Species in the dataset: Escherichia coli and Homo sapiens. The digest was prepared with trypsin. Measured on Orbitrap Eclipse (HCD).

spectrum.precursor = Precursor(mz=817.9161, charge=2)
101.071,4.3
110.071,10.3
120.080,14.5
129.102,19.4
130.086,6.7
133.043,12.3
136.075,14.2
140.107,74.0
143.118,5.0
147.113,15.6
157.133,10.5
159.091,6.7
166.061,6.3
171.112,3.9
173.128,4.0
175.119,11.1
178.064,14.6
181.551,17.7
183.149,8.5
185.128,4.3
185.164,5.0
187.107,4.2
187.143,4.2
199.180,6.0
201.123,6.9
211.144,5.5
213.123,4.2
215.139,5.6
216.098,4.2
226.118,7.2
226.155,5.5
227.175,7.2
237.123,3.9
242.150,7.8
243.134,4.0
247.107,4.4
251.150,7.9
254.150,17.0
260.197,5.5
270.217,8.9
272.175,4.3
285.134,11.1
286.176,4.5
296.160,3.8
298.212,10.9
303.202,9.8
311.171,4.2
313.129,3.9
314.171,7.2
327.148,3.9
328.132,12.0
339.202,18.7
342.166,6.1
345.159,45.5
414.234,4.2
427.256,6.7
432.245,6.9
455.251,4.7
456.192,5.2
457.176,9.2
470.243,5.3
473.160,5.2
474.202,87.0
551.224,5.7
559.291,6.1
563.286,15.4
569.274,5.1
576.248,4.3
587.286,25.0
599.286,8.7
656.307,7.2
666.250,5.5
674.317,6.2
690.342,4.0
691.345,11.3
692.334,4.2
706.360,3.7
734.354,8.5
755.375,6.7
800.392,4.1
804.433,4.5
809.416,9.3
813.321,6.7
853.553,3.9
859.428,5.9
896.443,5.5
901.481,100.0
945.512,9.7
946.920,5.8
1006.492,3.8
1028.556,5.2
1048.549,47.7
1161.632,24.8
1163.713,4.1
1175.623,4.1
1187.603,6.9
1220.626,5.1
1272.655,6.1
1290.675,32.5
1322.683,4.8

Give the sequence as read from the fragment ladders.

The precursor is at m/z 817.9161, its charge is 2+, and its neutral mass is 1633.818 Da.

Stepping through the y ions from the C-terminus, beginning from water plus a proton (19.018):
y1 147.113: +128.095 = K
y? 303.202: +156.089 = possibly R, or G + V
y? 432.245: +129.043 = E
y? 563.286: +131.041 = M
y? 691.345: +128.059 = Q
y? 804.433: +113.088 = L/I
y? 901.481: +97.048 = P
y? 1048.549: +147.068 = F
y? 1161.632: +113.083 = L/I
y? 1290.675: +129.043 = E
Remainder from the last y ion to MH+: 344.15 = a gap, not read here

b ions in order from the N-terminus, measured from a proton (1.007):
b? 345.159: +344.152 = a gap, not read here
b? 474.202: +129.043 = E
b? 587.286: +113.084 = L/I
b? 734.354: +147.068 = F

That gives [344.152]ELFPLQME[156.089]K; these steps do not settle the rest. L is written for L/I.

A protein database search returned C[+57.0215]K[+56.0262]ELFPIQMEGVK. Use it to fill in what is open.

- C[+57.0215]K[+56.0262]: calculated 344.152, observed 344.152
- GV: calculated 156.090, observed 156.089
Calculated mass 1633.821 Da; observed 1633.818 Da.

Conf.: 0.90
Ion assignments: 147.113 [y1], 303.202 [y3], 432.245 [y4], 563.286 [y5], 691.345 [y6], 804.433 [y7], 901.481 [y8], 1048.549 [y9], 1161.632 [y10], 1290.675 [y11], 345.159 [b2], 474.202 [b3], 587.286 [b4], 734.354 [b5], 129.102 [y1-18], 130.086 [y1-17], 286.176 [y3-17], 414.234 [y4-18], 674.317 [y6-17], 1272.655 [y11-18], 327.148 [b2-18], 328.132 [b2-17], 456.192 [b3-18], 457.176 [b3-17], 569.274 [b4-18], 133.043 [a1], 559.291 [a4], 706.360 [a5], 183.149 [internal PI-28], 211.144 [internal PI], 215.139 [internal EL-28], 242.150 [internal IQ], 243.134 [internal EL], 296.160 [internal K[+56.0262]E-18], 314.171 [internal K[+56.0262]E], 339.202 [internal PIQ], 427.256 [internal K[+56.0262]EL], 470.243 [internal PIQM], 599.286 [internal PIQME], 656.307 [internal PIQMEG], 101.071 [Q immonium], 120.080 [F immonium]